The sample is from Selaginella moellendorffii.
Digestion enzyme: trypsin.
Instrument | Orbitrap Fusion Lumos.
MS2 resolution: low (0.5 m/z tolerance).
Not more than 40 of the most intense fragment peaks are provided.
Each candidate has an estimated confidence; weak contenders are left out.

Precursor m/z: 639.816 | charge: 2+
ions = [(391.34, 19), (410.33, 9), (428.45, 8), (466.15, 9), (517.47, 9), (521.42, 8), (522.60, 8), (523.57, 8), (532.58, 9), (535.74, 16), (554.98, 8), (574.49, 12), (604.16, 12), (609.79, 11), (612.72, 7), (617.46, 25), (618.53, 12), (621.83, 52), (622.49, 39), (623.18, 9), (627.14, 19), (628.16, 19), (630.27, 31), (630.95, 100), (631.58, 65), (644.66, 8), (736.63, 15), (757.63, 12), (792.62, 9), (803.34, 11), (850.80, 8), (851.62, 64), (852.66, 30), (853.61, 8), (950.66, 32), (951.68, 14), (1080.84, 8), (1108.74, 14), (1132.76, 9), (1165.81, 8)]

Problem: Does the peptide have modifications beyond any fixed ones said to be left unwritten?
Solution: No modifications to list.

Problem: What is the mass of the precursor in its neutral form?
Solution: Neutral mass = 2 × (m/z − 1.00728) = 1277.617 Da.

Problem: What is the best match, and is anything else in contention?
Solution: LGGTVDDTEMIK
P(correct): 0.99

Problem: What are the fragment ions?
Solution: 391.34 y3; 410.33 b5-H2O; 428.45 b5; 554.98 y10^2+; 630.95 precursor-H2O^2+; 736.63 y6; 851.62 y7; 852.66 y7 isotope; 950.66 y8; 951.68 y8 isotope; 1108.74 y10; 1132.76 b11; 1165.81 y11